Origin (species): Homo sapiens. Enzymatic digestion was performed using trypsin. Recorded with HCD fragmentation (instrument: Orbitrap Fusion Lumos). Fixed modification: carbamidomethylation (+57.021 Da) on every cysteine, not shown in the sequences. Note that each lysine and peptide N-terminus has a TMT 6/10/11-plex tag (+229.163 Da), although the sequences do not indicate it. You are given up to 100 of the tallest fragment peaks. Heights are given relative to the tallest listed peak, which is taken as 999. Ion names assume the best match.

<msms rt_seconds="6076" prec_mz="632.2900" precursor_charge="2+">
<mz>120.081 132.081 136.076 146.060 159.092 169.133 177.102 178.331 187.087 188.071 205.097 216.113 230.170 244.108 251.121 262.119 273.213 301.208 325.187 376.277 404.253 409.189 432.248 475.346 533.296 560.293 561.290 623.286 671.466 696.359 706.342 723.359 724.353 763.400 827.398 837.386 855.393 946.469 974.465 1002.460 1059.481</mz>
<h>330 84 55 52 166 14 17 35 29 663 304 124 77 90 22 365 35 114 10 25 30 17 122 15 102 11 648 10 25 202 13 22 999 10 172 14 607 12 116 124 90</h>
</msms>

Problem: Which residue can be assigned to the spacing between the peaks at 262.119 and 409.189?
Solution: The separation is 147.070, consistent with phenylalanine (F) at residue mass 147.068.

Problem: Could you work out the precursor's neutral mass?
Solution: With 1.00728 as the proton mass, (m/z − 1.00728) × 2 = 1262.565 Da.

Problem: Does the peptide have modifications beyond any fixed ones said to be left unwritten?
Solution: None.

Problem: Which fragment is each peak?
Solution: 724.35: b4, 561.29: b3, 855.39: b5, 262.12: y2, 120.08: imm(F), 205.10: y1, 696.36: a4, 827.40: a5, 159.09: imm(W), 1002.46: b6, 432.25: b2, 974.47: a6, 301.21: b1, 533.30: a3, 1059.48: b7, 244.11: y2-H2O, 230.17: intact tag, 136.08: imm(Y), 273.21: a1, 404.25: a2, 187.09: y1-H2O, 409.19: y3, 837.39: b5-H2O, 706.34: b4-H2O, 623.29: parent-H2O^2+

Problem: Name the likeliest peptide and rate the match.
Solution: AMEYMFGW
ID confidence: firm, 99%

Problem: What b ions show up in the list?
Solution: b1, b2, b3, b4, b5, b6 and b7.

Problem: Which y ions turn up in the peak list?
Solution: y1, y2 and y3.

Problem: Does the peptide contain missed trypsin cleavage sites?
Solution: There are none.

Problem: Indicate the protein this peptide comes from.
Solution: Nucleoporin NUP35 (NUP35, Q8NFH5), residues 319 to 326.